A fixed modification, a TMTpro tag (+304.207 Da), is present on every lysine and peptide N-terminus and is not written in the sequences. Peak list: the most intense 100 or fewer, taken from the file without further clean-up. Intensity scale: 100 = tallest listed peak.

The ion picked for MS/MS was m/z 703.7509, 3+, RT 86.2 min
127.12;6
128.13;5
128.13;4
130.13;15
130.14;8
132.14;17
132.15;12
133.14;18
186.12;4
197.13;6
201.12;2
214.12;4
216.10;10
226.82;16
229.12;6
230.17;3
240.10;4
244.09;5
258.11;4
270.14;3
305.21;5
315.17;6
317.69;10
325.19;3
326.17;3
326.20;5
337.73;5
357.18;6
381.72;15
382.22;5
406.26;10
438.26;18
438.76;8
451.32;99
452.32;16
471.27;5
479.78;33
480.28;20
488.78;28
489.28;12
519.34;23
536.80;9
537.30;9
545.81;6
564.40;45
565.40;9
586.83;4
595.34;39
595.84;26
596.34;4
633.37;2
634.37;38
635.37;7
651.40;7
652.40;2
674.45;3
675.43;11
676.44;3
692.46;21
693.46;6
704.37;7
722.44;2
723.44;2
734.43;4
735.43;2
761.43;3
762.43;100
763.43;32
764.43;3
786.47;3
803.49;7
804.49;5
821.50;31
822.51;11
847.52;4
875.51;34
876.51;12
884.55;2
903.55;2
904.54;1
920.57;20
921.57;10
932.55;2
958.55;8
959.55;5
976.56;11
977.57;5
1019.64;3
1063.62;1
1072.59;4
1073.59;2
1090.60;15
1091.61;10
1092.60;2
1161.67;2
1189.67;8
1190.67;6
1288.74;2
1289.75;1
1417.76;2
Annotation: 451.32 y(1); 564.40 y(2); 692.46 y(3); 821.50 y(4); 920.57 y(5); 1019.64 y(6); 406.26 b(1); 519.34 b(2); 634.37 b(3); 762.43 b(4); 875.51 b(5); 976.56 b(6); 1090.60 b(7); 1189.67 b(8); 1288.74 b(9); 674.45 y(3)-H2O; 675.43 y(3)-NH3; 803.49 y(4)-H2O; 903.55 y(5)-NH3; 958.55 b(6)-H2O; 1072.59 b(7)-H2O; 734.43 a(4); 847.52 a(5); 1161.67 a(8); 186.12 NV-CO internal; 201.12 ID-CO internal; 214.12 NV internal; 216.10 TN internal; 229.12 ID internal; 240.10 EQ-H2O internal; 244.09 DQ internal; 258.11 EQ internal; 315.17 TNV internal; 357.18 IDQ internal; 305.21 whole tag; 127.12 reporter; 128.13 reporter; 128.13 reporter; 130.13 reporter; 130.14 reporter; 132.14 reporter; 132.15 reporter; 133.14 reporter; 452.32 y(1) M+1; 565.40 y(2) M+1; 635.37 b(3) M+1; 676.44 y(3)-NH3 M+1; 693.46 y(3) M+1; 735.43 a(4) M+1; 763.43 b(4) M+1; 764.43 b(4) M+2; 822.51 y(4) M+1; 876.51 b(5) M+1; 904.54 y(5)-NH3 M+1; 921.57 y(5) M+1; 959.55 b(6)-H2O M+1; 977.57 b(6) M+1; 1073.59 b(7)-H2O M+1; 1091.61 b(7) M+1; 1092.60 b(7) M+2; 1190.67 b(8) M+1; 1289.75 b(9) M+1
Best hit: TIDQITNVVEQIK (high)
Modified residues: only the fixed ones; Matched intensity: 70%; Bond coverage: 12 of 12; Organism: Bdellovibrio bacteriovorus; Neutral mass: 2108.231 Da; Order taken from the database: none

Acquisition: Taxon: Bdellovibrio bacteriovorus HD100. The sample: strain: HD100 and K-12 MG1655; material: cell pellet; genotype: wild type; medium: Ca/HEPES buffer. The proteins were cleaved with trypsin. Data acquired on Orbitrap Fusion Lumos.